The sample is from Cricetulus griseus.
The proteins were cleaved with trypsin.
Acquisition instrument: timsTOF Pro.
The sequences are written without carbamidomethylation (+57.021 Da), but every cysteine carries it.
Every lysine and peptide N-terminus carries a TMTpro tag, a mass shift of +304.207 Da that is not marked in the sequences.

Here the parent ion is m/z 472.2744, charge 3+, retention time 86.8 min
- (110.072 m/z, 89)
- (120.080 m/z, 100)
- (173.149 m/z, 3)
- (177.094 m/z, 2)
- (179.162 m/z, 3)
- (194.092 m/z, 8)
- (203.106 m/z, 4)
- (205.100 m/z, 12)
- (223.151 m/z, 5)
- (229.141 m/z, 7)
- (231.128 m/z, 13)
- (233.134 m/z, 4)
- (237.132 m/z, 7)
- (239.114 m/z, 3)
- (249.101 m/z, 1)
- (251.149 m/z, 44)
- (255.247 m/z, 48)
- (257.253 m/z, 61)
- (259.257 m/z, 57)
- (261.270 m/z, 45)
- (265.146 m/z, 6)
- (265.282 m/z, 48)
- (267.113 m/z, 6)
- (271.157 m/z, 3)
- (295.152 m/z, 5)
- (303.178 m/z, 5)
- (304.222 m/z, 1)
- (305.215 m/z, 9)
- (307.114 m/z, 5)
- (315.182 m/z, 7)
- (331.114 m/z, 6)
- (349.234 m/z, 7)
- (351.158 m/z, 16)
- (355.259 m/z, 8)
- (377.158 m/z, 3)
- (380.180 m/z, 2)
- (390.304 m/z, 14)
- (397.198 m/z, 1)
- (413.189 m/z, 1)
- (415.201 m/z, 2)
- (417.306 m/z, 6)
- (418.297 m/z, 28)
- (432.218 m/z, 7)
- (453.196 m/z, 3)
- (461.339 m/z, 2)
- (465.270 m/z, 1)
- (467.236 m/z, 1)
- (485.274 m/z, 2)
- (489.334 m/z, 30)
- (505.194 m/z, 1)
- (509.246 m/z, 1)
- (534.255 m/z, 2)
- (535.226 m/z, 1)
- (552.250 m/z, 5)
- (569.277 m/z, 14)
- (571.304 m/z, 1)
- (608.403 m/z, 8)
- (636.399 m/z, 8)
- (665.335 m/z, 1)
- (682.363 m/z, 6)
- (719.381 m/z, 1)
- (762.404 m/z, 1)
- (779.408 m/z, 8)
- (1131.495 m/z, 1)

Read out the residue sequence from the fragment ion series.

Given a precursor m/z of 472.2744 and a charge of 3+, the neutral mass equals 1413.801 Da.

From a start of water plus a proton (19.018), the y ions read from the C-terminal end:
y2 303.178: +284.160 = a gap (could be Q + R, in either order)
y3 432.218: +129.040 = E
y4 569.277: +137.059 = H
y5 682.363: +113.086 = L/I
y6 779.408: +97.045 = P
Whole peptide (MH+) minus the last y ion: 635.40 = a gap of unknown composition

b ions: N-terminus first, starting mass one proton (1.007):
b1 418.297: +417.290 = L/I with the terminal +304.21
b2 489.334: +71.037 = A
b3 636.399: +147.065 = F

Together the steps give LAFPLHE{284.160}, with each open stretch written as its mass. Mass does not tell L from I, so L stands for either.

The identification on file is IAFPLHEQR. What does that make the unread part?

284.160 Da is QR, whose residues add up to 284.160.
Total: 1413.805 Da calculated, 1413.801 Da from the precursor.

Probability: 0.99
Annotation: 303.178 [y2] | 432.218 [y3] | 569.277 [y4] | 682.363 [y5] | 779.408 [y6] | 418.297 [b1] | 489.334 [b2] | 636.399 [b3] | 552.250 [y4-17] | 665.335 [y5-17] | 390.304 [a1] | 461.339 [a2] | 608.403 [a3] | 251.149 [internal LH] | 110.072 [imm. H] | 120.080 [imm. F] | 305.215 [cleaved tag]